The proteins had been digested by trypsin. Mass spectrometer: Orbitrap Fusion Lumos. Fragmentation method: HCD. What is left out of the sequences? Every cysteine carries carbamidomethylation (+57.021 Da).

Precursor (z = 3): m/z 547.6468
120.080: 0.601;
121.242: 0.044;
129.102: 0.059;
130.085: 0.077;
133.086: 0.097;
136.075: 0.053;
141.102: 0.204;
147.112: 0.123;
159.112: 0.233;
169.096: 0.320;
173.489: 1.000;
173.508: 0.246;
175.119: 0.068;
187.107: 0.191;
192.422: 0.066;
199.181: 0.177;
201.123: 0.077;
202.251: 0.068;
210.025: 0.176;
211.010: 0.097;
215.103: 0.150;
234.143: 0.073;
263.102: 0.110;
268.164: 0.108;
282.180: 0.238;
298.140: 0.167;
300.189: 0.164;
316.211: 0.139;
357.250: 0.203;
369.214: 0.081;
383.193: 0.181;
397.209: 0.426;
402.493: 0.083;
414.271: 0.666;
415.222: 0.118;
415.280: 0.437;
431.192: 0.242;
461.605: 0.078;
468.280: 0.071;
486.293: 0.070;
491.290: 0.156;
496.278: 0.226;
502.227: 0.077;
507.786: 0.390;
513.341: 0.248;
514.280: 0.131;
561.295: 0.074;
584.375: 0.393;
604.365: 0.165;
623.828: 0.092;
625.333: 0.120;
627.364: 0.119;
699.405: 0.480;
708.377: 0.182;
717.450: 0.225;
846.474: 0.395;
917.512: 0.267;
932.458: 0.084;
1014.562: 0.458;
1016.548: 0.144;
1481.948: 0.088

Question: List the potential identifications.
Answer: VDLSVLPAFDAVGPLK
Match confidence: very strong
Other contenders: n/a

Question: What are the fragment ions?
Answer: 120.08 (F immonium) | 129.10 (y1-H2O) | 130.09 (y1-NH3) | 141.10 (int PA-CO) | 147.11 (y1) | 169.10 (int PA) | 187.11 (a2) | 201.12 (int LS) | 215.10 (b2) | 263.10 (int FD) | 268.16 (int GPL) | 282.18 (int LPA) | 300.19 (a3) | 357.25 (y3) | 397.21 (b4-H2O) | 414.27 (y4) | 415.22 (b4) | 431.19 (int PAFD) | 496.28 (b5-H2O) | 502.23 (int PAFDA) | 507.79 (y10²⁺) | 513.34 (y5) | 584.38 (y6) | 627.36 (b6) | 699.41 (y7) | 846.47 (y8) | 917.51 (y9) | 1014.56 (y10)